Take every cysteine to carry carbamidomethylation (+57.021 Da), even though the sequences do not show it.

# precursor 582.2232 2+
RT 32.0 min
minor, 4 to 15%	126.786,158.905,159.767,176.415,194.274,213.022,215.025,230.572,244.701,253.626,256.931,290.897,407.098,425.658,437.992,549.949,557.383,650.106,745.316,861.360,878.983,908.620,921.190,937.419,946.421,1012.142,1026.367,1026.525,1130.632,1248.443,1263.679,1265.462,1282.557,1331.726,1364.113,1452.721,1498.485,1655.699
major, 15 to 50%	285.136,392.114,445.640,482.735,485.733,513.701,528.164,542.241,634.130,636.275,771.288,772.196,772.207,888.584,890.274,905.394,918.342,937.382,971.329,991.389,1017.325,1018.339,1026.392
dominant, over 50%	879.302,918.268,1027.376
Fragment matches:
| m/z | ion |
|---|---|
| 636.275 | y4 |
| 879.302 | y5 |
| 1026.367 | y6 |
| 513.701 | y6^2 |
| 285.136 | b2 |
| 528.164 | b3 |
| 918.268 | b5 |
| 1017.325 | b6 |
| 634.130 | FY(ph)Y(ph) internal |
Peptide call: HFY(ph)Y(ph)FVK (98%)
Calculated monoisotopic mass: 1162.4290 Da | Mass error: +2.4 ppm | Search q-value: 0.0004 | Source protein: MOB kinase activator 3A (MOB3A, Q96BX8) | Taxon: Homo sapiens | Observed mass: 1162.432 Da

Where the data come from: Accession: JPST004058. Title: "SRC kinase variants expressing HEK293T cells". Origin (species): Homo sapiens. Experimental condition: strain: HEK293T; material: cell lysate; extract: TiO2 phosphopeptide enrichment. Cleavage enzyme: trypsin.